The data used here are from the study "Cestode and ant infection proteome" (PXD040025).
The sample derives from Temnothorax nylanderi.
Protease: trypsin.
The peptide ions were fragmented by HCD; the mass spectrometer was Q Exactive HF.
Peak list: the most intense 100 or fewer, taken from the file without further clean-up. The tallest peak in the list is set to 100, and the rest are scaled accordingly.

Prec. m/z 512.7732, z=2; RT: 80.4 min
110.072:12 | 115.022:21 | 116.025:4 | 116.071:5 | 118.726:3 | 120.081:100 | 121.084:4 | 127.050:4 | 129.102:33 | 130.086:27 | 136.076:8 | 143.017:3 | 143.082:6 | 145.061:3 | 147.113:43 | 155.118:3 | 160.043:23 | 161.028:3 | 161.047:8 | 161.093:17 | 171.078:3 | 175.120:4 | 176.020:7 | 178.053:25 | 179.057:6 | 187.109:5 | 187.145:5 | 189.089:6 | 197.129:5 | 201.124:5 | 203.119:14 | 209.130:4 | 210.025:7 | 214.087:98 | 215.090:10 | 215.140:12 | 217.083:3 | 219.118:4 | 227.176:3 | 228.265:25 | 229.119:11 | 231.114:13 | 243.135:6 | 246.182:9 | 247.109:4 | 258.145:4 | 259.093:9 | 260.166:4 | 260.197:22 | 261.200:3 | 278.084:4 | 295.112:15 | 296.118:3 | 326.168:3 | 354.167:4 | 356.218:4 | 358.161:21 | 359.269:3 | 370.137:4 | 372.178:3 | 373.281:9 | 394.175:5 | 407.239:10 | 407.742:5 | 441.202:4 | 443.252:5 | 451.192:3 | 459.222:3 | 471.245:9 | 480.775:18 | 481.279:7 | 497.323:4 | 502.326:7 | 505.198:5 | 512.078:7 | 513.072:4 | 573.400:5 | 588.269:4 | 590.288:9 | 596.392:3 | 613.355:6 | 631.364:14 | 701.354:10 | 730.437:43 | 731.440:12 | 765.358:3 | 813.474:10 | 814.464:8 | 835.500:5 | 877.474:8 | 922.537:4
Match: FM[Oxidation]VEEILK (0.99)
Matched intensity: 48%
Cleavages seen: 7 of 7
Assigned peaks: 120.081 = imm F, 121.084 = imm F+i, 129.102 = y1-H2O, 130.086 = y1-NH3, 147.113 = y1, 231.114 = b2-CH4SO, 260.197 = y2, 261.200 = y2+i, 295.112 = b2, 296.118 = b2+i, 354.167 = EEI-H2O internal, 356.218 = EIL internal, 358.161 = VEE internal, 372.178 = EEI internal, 373.281 = y3, 394.175 = b3, 459.222 = b4-CH4SO, 471.245 = VEEI internal, 480.775 = prec-CH4SO²⁺, 481.279 = prec-CH4SO²⁺+i, 502.326 = y4, 505.198 = M[Oxidation]VEE internal, 588.269 = b5-CH4SO, 613.355 = y5-H2O, 631.364 = y5, 701.354 = b6-CH4SO, 730.437 = y6, 731.440 = y6+i, 765.358 = b6, 813.474 = y7-CH4SO, 877.474 = y7